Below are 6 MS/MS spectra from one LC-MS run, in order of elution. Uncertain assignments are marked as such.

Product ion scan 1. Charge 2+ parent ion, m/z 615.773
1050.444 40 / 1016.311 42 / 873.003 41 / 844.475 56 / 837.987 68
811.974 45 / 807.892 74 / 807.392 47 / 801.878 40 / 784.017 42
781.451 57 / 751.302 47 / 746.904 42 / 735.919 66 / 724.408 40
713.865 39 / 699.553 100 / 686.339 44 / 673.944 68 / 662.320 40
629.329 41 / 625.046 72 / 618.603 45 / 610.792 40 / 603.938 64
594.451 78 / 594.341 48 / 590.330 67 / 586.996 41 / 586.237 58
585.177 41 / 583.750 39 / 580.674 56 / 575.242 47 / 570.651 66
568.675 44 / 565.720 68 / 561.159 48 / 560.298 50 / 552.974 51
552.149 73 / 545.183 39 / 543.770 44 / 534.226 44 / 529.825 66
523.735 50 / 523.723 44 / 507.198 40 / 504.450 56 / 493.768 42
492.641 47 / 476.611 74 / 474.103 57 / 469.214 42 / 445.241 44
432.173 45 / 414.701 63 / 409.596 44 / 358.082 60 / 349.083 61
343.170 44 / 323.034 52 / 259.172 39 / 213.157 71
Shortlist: unassigned

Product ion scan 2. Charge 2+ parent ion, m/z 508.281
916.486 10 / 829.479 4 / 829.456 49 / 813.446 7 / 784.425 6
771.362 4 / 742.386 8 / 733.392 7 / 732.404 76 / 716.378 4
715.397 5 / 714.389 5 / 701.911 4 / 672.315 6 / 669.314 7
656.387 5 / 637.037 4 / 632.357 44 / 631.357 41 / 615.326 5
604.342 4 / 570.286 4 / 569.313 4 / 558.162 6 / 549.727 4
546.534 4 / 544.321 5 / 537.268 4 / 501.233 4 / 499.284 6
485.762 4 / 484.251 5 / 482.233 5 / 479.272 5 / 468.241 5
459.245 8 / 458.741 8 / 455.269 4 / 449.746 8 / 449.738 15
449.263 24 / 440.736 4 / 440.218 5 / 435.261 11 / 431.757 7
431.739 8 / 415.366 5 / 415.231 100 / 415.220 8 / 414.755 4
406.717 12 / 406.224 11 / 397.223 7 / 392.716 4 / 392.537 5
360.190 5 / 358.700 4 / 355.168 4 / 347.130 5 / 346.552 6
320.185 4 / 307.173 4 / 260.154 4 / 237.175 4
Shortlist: {"VSPTSQRLQ": 0.95}
Elemental formula: C42H74N14O15; From protein: Aconitate hydratase, mitochondrial (Aco2, Q99KI0); Position in protein: 558-566; Species: Mus musculus
Peak assignments: 307.173 y5-18(2+); 406.224 y7-18(2+); 406.717 y7-17(2+); 415.231 y7(2+); 449.738 y8-18(2+); 544.321 y4; 631.357 y5; 714.389 y6-18; 732.404 y6; 829.456 y7; 916.486 y8

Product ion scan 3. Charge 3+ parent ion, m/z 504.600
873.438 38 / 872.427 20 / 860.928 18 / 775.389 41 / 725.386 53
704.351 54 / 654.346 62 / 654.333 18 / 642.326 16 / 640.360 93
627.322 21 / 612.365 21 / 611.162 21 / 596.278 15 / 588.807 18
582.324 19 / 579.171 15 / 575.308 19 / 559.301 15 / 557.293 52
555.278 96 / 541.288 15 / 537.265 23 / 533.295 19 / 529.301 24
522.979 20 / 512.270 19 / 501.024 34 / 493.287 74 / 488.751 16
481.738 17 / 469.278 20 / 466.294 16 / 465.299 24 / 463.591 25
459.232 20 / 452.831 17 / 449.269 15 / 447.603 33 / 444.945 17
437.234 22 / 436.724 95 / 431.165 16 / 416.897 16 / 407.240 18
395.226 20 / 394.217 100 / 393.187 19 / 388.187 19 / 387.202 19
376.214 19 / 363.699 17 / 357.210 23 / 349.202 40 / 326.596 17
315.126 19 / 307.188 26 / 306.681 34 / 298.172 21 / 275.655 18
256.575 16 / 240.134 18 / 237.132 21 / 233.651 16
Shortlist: {"KQHVFPAEKEVAE": 0.98}
Elemental formula: C68H106N18O21; From protein: Acyl-CoA dehydrogenase family member 11 (Acad11, Q80XL6); Position in protein: 390-402; Species: Mus musculus
Peak assignments: 240.134 b2-17; 376.214 b3-18; 394.217 b3; 436.724 y8(2+); 493.287 b4; 533.295 b9(2+); 555.278 PAEKE internal; 557.293 y5-18; 575.308 y5; 588.807 b10-18(2+); 612.365 a5; 640.360 b5; 654.346 PAEKEV internal; 704.351 y6; 775.389 y7; 872.427 y8

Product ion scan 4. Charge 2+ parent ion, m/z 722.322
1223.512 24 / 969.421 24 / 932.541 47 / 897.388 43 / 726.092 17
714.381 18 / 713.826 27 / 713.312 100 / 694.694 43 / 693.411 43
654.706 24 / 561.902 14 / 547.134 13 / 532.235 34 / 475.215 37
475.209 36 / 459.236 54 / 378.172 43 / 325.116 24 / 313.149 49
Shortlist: {"QPSPHYMAGPSSGQ": 0.90}
Elemental formula: C61H90N18O21S; From protein: Lipoma-preferred partner homolog (Lpp, Q8BFW7); Position in protein: 230-243; Species: Mus musculus
Peak assignments: 313.149 b3; 475.215 y5; 532.235 y6; 713.312 precursor-18(2+); 969.421 b9; 1223.512 b12-17

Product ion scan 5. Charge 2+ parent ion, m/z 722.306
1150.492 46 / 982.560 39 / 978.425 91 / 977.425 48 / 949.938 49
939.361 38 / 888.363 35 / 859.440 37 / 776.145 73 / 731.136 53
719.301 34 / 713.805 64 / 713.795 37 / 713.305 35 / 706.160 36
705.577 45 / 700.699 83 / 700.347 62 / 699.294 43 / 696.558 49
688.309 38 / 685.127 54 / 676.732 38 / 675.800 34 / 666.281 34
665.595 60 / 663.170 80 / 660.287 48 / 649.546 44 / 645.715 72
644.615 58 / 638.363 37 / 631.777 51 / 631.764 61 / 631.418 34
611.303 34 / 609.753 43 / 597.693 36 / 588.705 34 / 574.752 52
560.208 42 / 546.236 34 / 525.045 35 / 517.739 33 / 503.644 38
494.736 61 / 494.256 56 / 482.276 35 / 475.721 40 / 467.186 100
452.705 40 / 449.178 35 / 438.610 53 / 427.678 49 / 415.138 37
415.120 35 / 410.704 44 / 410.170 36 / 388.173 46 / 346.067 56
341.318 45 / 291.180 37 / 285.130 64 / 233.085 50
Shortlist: no reliable match

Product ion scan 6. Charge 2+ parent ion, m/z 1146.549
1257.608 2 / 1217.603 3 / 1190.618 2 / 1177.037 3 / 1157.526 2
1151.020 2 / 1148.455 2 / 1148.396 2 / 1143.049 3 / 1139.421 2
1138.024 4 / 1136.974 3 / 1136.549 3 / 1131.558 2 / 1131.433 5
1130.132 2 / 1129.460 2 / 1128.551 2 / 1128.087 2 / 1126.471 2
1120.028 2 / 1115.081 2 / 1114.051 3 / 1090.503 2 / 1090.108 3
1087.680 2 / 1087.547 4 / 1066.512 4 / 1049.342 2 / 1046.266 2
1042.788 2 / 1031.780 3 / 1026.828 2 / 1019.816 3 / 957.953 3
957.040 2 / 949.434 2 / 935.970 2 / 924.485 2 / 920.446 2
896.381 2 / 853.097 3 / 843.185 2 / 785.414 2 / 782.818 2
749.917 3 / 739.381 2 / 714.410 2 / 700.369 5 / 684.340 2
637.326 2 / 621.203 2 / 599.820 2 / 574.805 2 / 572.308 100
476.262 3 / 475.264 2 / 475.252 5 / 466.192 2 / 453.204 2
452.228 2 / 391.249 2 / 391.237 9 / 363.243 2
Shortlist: {"QPPFTQNVETTEGYQPPPVY": 0.60, "other": 0.40}
Peak assignments: 391.237 PPPV internal; 452.228 b4-18; 475.252 y4; 572.308 y5; 700.369 y6; 920.446 y8; 1138.024 precursor-17(2+)

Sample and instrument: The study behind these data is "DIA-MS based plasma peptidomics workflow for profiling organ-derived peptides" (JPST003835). Source organism: Mus musculus. The study builds a DIA-MS peptidomics workflow for mouse plasma, using organ-derived peptides to make empirical spectral libraries. Peptide extracts from plasma and eleven organs were acquired by DDA and DIA, used to build libraries, and then applied to plasma DIA data. Recorded for this sample: material: kidney; extract: endogenous peptide extract. Enzyme: none (no digestion step). Which instrument? timsTOF HT.